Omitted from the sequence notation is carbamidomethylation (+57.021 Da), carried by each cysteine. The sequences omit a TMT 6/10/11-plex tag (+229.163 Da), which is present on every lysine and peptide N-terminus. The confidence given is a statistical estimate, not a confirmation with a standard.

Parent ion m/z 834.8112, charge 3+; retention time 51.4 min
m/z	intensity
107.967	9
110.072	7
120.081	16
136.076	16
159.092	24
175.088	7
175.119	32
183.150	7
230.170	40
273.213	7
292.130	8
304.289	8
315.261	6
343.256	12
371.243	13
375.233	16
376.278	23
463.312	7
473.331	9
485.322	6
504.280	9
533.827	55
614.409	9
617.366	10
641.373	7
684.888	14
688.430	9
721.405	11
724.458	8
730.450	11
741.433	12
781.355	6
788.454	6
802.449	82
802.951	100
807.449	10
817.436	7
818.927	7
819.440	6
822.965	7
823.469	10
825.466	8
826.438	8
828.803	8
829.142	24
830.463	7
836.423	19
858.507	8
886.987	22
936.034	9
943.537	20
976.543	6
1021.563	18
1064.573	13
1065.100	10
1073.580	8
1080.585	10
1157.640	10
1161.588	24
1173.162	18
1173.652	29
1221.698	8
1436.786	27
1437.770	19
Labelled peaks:
mz,ion
175.12,y1 +R
375.23,y3 +IS
504.28,y4 +E
617.37,y5 +I
730.45,y6 +L
858.51,y7 +Q
1021.56,y8 +Y
1221.70,y10 +SI
1436.79,y12 +SQ
1080.59,y18²⁺
343.26,b1 +L
371.24,b4²⁺ +LER
533.83,b7²⁺ +PLD
641.37,b9²⁺ +SQ
684.89,b10²⁺ +S
741.43,b11²⁺ +I
822.97,b12²⁺ +Y
886.99,b13²⁺ +Q
943.54,b14²⁺ +L
724.46,b4-NH3
315.26,a1
828.80,p-H2O³⁺
829.14,p-NH3³⁺
136.08,imm. Y
230.17,tag ion
823.47,b12²⁺ M+1
Rank 1: LLERPLDSQSIYQLIEISR
Confidence: very high, 99%
Theoretical neutral mass: 2501.4056 Da
Share of listed intensity explained: 42%
Cleavages seen: 12 of 18
Residues the ladder does not order: L2-R4, P5-D7, S8-Q9, I17-S18

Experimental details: The material is from Rattus norvegicus. Sample details: material: adenohypophysis; multiplexed conditions: negative control and GnRH (gonadorelin) treated. Enzyme used for proteolysis: trypsin. Instrument: Q Exactive HF; fragmentation: HCD.